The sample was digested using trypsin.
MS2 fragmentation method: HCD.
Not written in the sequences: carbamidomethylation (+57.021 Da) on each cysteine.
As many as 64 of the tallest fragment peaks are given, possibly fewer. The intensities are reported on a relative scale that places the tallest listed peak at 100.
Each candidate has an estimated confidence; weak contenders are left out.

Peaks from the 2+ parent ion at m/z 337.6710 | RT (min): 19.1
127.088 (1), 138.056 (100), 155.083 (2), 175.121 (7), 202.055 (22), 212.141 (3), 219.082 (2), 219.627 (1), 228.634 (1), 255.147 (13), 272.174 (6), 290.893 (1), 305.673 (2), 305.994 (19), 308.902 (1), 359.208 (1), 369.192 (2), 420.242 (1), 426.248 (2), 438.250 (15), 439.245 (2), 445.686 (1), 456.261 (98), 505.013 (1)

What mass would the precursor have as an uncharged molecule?
Taking the proton mass 1.00728 off the m/z and then multiplying by 2 gives 673.327 Da.

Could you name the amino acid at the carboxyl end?
Arginine, R.

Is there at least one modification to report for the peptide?
Yes, as follows: oxidation on M2.

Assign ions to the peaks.
155.083 b(2)-CH4SO, 175.121 y(1), 219.082 b(2), 219.627 y(4)-H2O 2+, 228.634 y(4) 2+, 255.147 y(2)-NH3, 272.174 y(2), 305.673 parent-CH4SO 2+, 359.208 y(3), 438.250 y(4)-H2O, 456.261 y(4)

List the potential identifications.
AM(+15.99)PSPR (prob. 98%)

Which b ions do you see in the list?
b2.

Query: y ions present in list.
y1, y2, y3 and y4.

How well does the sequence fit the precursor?
Theoretical m/z = 337.6681, thus error = +8.4 ppm.